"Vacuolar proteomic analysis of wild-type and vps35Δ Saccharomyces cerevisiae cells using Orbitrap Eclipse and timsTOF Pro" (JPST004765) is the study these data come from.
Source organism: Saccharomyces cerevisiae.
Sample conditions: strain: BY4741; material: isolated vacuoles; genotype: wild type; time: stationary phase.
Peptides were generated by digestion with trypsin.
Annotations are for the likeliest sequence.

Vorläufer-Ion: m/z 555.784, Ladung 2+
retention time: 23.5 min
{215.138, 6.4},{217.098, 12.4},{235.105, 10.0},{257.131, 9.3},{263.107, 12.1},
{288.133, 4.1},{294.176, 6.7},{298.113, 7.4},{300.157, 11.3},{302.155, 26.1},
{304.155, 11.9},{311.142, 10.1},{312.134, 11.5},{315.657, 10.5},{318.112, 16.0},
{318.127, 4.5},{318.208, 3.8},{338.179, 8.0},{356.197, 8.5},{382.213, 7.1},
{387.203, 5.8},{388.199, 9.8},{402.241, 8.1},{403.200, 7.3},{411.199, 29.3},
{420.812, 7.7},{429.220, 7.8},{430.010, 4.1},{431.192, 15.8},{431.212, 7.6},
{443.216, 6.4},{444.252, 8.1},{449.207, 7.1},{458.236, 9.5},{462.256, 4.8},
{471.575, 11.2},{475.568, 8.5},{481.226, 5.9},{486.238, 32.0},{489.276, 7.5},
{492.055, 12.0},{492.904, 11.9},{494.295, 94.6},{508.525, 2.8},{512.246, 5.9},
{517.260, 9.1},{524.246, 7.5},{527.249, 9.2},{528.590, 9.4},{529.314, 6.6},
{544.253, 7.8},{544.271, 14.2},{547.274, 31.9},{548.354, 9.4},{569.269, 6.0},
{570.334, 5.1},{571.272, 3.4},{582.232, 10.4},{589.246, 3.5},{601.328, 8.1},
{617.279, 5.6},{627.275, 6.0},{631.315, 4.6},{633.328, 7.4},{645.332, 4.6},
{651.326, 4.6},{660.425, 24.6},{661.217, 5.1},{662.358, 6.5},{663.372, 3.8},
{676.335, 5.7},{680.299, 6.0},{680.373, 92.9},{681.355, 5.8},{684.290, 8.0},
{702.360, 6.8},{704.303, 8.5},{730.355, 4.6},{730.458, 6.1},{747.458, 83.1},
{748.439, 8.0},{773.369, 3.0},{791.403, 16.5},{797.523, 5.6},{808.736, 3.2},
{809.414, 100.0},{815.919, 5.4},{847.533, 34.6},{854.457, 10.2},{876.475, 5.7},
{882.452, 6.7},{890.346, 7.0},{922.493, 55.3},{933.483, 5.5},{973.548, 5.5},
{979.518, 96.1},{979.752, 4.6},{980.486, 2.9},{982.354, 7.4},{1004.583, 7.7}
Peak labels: [(294.176, "y2 +FK"), (494.295, "y4 +LS"), (680.373, "y5 +W"), (809.414, "y6 +E"), (922.493, "y7 +L"), (979.518, "y8 +G"), (302.155, "b3 +MGL"), (431.192, "b4 +E"), (617.279, "b5 +W"), (730.355, "b6 +L"), (662.358, "y5-H2O"), (791.403, "y6-H2O"), (403.200, "a4"), (702.360, "a6"), (547.274, "precursor-NH3++"), (235.105, "internal-SF"), (387.203, "internal-WLS")]
Leading candidate: MGLEWLSFK [99%]
Modifications: none
Molecular formula: C53H79N11O13S
Calculated mass: 1109.5580 Da
Share of listed intensity explained: 43%
Bonds covered: 7 of 8
Residues whose order the peaks leave open: F8-K9